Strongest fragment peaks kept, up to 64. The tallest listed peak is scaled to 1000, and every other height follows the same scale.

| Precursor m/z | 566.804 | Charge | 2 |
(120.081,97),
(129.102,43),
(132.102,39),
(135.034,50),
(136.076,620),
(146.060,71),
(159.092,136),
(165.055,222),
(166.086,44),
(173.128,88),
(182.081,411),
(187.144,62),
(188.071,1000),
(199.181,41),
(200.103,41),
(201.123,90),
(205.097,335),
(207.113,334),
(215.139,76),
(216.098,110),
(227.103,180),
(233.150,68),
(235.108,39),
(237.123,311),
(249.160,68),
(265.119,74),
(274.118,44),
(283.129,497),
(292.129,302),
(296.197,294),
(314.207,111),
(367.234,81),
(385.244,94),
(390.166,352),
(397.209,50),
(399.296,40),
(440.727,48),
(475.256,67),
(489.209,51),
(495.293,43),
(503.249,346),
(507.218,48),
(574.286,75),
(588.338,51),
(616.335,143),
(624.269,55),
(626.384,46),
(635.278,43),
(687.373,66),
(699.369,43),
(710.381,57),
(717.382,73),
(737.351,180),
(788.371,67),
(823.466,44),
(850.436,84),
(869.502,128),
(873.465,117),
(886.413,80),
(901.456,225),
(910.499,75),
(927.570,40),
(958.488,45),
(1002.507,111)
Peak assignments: y_1 (205.097), y_2 (292.129), y_4 (507.218), y_5 (635.278), b_2 (201.123), b_3 (314.207), b_6 (626.384), y_2-H2O (274.118), y_4-H2O (489.209), b_3-H2O (296.197), b_8-H2O (823.466), b_9-H2O (910.499), a_2 (173.128), int(SLLA) (385.244), imm W (159.092)
Best match: ISLLAQNTSW (confidence 0.98)
Molecular formula: C51H81N13O16 | Calculated monoisotopic mass: 1131.5924 Da | Matched intensity: 20% | Backbone bonds with an ion: 6 of 9 | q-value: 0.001 | Source protein: Thy-1 membrane glycoprotein (THY1, P04216) | Neutral mass: 1131.593 Da | Order taken from the database: I1-S2, L4-A5, N7-T8

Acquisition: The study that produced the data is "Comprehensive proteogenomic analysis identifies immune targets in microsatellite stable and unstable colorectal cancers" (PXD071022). Material from Homo sapiens was analysed. Conditions of this sample: material: primary tumor tissue (colon); clinical group: colorectal adenocarcinoma; extract: HLA class I peptides (W6/32 immunoprecipitation). The peptides went into the measurement without being digested by a protease. The data come from Orbitrap Ascend.